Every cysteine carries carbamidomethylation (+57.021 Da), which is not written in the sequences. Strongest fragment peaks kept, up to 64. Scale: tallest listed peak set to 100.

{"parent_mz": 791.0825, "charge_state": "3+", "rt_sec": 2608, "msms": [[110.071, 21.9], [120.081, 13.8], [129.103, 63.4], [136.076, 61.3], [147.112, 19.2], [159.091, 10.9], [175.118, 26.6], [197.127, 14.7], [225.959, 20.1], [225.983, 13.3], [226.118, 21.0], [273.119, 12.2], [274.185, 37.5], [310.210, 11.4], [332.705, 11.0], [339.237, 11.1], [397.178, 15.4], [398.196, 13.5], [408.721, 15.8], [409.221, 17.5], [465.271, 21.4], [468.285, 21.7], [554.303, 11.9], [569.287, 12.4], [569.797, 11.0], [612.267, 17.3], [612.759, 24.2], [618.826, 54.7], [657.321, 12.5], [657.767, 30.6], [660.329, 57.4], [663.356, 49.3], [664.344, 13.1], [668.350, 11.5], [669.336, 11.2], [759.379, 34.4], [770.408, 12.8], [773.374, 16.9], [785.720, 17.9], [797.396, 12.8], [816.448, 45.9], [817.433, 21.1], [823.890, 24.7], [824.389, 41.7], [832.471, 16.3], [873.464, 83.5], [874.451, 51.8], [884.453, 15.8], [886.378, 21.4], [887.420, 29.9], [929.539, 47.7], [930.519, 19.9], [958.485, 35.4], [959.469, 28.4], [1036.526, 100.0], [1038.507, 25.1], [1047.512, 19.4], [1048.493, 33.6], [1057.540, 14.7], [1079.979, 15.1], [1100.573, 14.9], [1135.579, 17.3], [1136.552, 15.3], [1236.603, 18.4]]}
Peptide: VPLKPSLEDQEVYGPNTVMVR
Estimated confidence: 0.90
Mods: none
Molecular formula: C105H171N27O33S
Matched intensity: 31%
Backbone bonds with an ion: 9 of 20
Precursor neutral mass: 2370.226 Da
Order taken from the database: V1-P2, K4-Q10, P15-M19
Identified fragments: 136.076: immonium Y; 175.118: y1; 197.127: b2; 274.185: y2; 310.210: b3; 339.237: PLK internal; 408.721: y7²⁺; 554.303: b10²⁺; 618.826: b11²⁺; 668.350: b12²⁺; 816.448: y7; 873.464: y8; 1036.526: y9; 1135.579: y10

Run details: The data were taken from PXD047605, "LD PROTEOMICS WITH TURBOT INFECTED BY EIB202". The material is from Scophthalmus maximus. Proteins were cut into peptides with trypsin. How were the spectra acquired? On Q Exactive HF, using HCD.